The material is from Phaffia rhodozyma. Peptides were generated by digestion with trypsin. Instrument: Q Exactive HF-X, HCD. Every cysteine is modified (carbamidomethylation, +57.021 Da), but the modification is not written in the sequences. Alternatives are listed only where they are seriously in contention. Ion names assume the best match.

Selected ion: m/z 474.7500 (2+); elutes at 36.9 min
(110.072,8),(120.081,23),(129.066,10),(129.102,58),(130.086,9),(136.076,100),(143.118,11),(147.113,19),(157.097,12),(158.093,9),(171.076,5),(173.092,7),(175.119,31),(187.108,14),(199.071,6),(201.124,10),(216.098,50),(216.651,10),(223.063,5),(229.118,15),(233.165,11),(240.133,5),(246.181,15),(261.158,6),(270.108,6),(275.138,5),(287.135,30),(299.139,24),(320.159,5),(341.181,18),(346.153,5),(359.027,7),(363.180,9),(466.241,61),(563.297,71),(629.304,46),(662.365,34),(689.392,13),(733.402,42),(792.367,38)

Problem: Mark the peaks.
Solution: y1-NH3 (158.093), y1 (175.119), internal VS (187.108), b2-NH3 (199.071), internal SL (201.124), b2 (216.098), b3-NH3 (270.108), b3 (287.135), y3-NH3 (346.153), y3 (363.180), precursor-NH3^2+ (466.241), y5 (563.297), y6 (662.365), y7 (733.402)

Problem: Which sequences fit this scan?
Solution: TNAVSLGMR
Certainty: confident